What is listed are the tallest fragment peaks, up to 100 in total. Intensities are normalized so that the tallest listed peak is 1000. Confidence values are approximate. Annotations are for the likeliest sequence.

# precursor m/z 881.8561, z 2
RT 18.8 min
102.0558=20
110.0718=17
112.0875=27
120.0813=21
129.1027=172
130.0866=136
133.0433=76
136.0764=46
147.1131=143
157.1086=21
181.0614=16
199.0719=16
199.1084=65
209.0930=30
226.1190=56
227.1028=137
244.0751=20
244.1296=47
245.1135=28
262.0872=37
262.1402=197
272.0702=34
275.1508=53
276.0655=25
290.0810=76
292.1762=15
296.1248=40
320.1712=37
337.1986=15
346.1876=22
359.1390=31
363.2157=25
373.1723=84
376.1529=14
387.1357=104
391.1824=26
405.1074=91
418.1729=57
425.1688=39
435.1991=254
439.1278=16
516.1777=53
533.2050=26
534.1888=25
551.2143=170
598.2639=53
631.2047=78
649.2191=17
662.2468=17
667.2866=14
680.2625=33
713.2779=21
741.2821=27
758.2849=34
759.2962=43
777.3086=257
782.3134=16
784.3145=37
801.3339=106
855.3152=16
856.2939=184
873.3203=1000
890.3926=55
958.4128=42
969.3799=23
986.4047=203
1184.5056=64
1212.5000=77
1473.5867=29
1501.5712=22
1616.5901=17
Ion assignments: 147.1131 -> y1 | 262.1402 -> y2 | 391.1824 -> y3 | 551.2143 -> y4 | 680.2625 -> y5 | 777.3086 -> y6 | 890.3926 -> y7 | 320.1712 -> b2 | 435.1991 -> b3 | 598.2639 -> b4 | 873.3203 -> b6 | 986.4047 -> b7 | 1212.5000 -> b9 | 1501.5712 -> b11 | 1616.5901 -> b12 | 129.1027 -> y1-H2O | 130.0866 -> y1-NH3 | 244.1296 -> y2-H2O | 245.1135 -> y2-NH3 | 373.1723 -> y3-H2O | 533.2050 -> y4-H2O | 534.1888 -> y4-NH3 | 662.2468 -> y5-H2O | 759.2962 -> y6-H2O | 418.1729 -> b3-NH3 | 855.3152 -> b6-H2O | 856.2939 -> b6-NH3 | 969.3799 -> b7-NH3 | 292.1762 -> a2 | 958.4128 -> a7 | 1184.5056 -> a9 | 1473.5867 -> a11 | 199.1084 -> int(PE-CO) | 209.0930 -> int(PE-H2O) | 227.1028 -> int(PE) | 262.0872 -> int(EC[Carbamidomethyl]-CO) | 272.0702 -> int(EC[Carbamidomethyl]-H2O) | 276.0655 -> int(C[Carbamidomethyl]D) | 290.0810 -> int(EC[Carbamidomethyl]) | 387.1357 -> int(PEC[Carbamidomethyl]) | 405.1074 -> int(C[Carbamidomethyl]ED) | 439.1278 -> int(DYC[Carbamidomethyl]) | 516.1777 -> int(PEC[Carbamidomethyl]E) | 631.2047 -> int(PEC[Carbamidomethyl]ED) | 102.0558 -> imm. E | 112.0875 -> imm. R-NH3 | 133.0433 -> imm. C(cam) | 136.0764 -> imm. Y
Ranking:
  RYDYC[Carbamidomethyl]DIPEC[Carbamidomethyl]EDK (confidence 0.99)
Molecular formula: C73H107N19O28S2
Calculated monoisotopic mass: 1761.6974 Da
Mass error: +0.1 ppm
Share of listed intensity explained: 87%
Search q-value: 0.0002

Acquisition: The digesting enzyme was trypsin. MS2 spectra: HCD, acquired on Q Exactive.